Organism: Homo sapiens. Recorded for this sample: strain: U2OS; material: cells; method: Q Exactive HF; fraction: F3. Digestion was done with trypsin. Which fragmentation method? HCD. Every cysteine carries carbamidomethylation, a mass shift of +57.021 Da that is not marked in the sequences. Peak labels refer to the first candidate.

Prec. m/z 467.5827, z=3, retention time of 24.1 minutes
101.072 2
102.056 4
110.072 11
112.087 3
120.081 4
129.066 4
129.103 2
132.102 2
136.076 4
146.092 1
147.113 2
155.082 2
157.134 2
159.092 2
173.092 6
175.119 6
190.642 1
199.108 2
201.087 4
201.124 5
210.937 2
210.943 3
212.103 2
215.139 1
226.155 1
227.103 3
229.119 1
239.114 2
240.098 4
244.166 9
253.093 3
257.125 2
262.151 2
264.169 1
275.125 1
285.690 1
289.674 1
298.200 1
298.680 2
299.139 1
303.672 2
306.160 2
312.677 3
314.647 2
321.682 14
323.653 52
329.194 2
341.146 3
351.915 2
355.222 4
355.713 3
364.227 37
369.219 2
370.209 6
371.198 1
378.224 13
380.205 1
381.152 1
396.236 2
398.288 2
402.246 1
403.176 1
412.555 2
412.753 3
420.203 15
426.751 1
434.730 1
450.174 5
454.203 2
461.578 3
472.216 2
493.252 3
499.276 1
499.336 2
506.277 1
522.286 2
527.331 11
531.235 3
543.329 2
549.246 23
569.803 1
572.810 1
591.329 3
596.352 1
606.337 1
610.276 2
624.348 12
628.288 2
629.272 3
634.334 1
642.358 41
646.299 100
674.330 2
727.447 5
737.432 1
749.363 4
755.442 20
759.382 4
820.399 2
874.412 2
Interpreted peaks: y5 at 646.299; y5²⁺ at 323.653; b5 at 642.358; y4 at 549.246; b6 at 755.442; y3 at 420.203; b5²⁺ at 321.682; b6²⁺ at 378.224; b5-H2O at 624.348; b4 at 527.331; y1 at 175.119; internal-DL-CO at 201.124; a6 at 727.447; Imm-E at 102.056; y6 at 759.382; y4-H2O at 531.235; internal-PE at 227.103; y5-NH3 at 629.272; prec-H2O³⁺ at 461.578; b5-H2O²⁺ at 312.677; Imm-R-NH3 at 112.087; internal-PEN at 341.146; internal-PE-CO at 199.108; y7 at 874.412; b6-H2O²⁺ at 369.219; y2 at 306.160; y5-H2O²⁺ at 314.647; b3 at 398.288; a4 at 499.336; y5-H2O at 628.288; b3-H2O²⁺ at 190.642; b4²⁺ at 264.169; b7²⁺ at 426.751; b6-H2O at 737.432; y4²⁺ at 275.125; y3-NH3 at 403.176; internal-DL at 229.119
Leading candidate: RKLEDLPENMR (prob. 0.99)
PTMs: none
Chemical formula: C58H101N19O19S
Monoisotopic mass: 1399.7242 Da
Mass error: +1.5 ppm
Backbone bonds with an ion: 8 of 10
Protein's organism: Homo sapiens
Residues whose order the peaks leave open: R1-L3